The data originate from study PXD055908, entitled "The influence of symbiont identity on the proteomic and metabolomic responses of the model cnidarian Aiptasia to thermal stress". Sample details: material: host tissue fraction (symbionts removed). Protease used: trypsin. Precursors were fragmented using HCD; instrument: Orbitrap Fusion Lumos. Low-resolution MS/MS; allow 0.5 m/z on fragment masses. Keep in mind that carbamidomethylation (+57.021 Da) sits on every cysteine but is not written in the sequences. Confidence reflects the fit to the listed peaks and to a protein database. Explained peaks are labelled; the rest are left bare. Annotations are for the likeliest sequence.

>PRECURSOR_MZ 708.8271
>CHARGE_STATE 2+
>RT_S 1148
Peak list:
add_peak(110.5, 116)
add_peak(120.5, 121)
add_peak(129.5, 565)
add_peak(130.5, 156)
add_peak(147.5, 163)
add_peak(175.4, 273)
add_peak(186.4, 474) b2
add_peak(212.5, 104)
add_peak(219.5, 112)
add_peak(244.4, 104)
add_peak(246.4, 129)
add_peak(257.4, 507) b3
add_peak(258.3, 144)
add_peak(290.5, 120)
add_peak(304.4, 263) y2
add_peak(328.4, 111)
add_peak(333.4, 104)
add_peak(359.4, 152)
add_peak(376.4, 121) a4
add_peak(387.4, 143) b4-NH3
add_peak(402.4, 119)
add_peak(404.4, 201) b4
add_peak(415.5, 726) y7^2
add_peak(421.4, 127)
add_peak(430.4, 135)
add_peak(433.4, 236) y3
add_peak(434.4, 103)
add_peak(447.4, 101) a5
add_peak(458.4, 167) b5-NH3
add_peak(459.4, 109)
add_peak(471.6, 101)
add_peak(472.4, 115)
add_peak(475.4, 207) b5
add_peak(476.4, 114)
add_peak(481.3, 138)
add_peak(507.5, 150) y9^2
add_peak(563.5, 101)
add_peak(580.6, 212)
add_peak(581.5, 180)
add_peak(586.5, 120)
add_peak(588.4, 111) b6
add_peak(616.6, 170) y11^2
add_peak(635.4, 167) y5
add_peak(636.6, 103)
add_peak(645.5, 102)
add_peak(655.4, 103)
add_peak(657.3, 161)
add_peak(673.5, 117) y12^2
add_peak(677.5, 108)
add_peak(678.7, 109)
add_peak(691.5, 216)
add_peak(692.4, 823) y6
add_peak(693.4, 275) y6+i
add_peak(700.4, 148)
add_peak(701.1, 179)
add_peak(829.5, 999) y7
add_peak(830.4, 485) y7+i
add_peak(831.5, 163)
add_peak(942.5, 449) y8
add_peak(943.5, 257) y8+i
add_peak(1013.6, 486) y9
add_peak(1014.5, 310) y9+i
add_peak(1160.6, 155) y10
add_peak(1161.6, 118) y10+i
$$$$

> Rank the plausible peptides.
ANAFAIHGSDEER, 99%

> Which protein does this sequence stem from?
Uncharacterized protein (A0A913XQT8), residues 140 to 152.